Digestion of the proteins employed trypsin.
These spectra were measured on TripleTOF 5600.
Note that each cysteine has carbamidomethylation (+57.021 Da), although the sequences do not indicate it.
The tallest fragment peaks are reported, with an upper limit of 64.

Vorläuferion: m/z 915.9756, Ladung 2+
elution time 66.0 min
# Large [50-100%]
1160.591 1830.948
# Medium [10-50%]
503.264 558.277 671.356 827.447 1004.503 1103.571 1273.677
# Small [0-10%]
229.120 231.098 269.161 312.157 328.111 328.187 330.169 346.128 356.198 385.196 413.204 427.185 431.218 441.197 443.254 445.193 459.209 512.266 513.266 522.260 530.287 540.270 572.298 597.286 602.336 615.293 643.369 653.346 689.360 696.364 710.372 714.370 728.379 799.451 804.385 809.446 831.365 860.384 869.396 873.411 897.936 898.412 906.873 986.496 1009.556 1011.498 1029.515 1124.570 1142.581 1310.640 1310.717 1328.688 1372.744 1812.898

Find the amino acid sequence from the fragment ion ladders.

The precursor m/z of 915.9756 at charge 2+ translates to a neutral mass of 1829.937 Da.

Stepping through the y ions from the C-terminus, beginning from water plus a proton (19.018):
y2 269.161: +250.143 = a gap, perhaps H + L/I
y3 356.198: +87.037 = S
y4 503.264: +147.066 = F
y5 602.336: +99.072 = V
y6 689.360: +87.024 = S
y7 804.385: +115.025 = D
y9 1004.503: +200.118 = a gap, perhaps L/I + S, or T + V
y10 1103.571: +99.068 = V
y11 1160.591: +57.020 = G
y12 1273.677: +113.086 = L/I
y13 1372.744: +99.067 = V
Remainder from the last y ion to MH+: 458.20 = a gap that this step does not resolve

b series, read from the N-terminus, beginning at a proton (1.007):
b2 229.120: +228.113 = a gap, perhaps D + L/I, or E + V, or M + P
b3 330.169: +101.049 = T
b4 459.209: +129.040 = E
b5 558.277: +99.068 = V
b6 671.356: +113.079 = L/I
b7 728.379: +57.023 = G
b8 827.447: +99.068 = V
b? 1142.581: +315.134 = a gap, perhaps E + W
b? 1328.688: +186.107 = a gap, perhaps S + V

Putting the steps together: [228.113]TEVLGV[200.118]DSVFS[250.143]. This is not a full sequence. Mass does not tell L from I, so L stands for either.

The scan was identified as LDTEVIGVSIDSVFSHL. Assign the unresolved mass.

LD accounts for the 228.113 gap (calc. 228.111).
SI accounts for the 200.118 gap (calc. 200.116).
HL accounts for the 250.143 gap (calc. 250.143).
Peptide mass: 1829.941 Da (calculated).

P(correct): 99%
Fragment assignments: b2 = 229.120 | internal-TE = 231.098 | y2 = 269.161 | b3-H2O = 312.157 | b3 = 330.169 | y3 = 356.198 | b4-H2O = 441.197 | internal-DTEV = 445.193 | b4 = 459.209 | y4 = 503.264 | b5-H2O = 540.270 | b5 = 558.277 | y5 = 602.336 | a6 = 643.369 | b6-H2O = 653.346 | b6 = 671.356 | y6 = 689.360 | b7-H2O = 710.372 | b7 = 728.379 | a8 = 799.451 | y7 = 804.385 | b8-H2O = 809.446 | b8 = 827.447 | y9-H2O = 986.496 | y9 = 1004.503 | b10-H2O = 1009.556 | y10 = 1103.571 | b11-H2O = 1124.570 | b11 = 1142.581 | y11 = 1160.591 | y12 = 1273.677 | b13 = 1328.688 | y13 = 1372.744 | precursor = 1830.948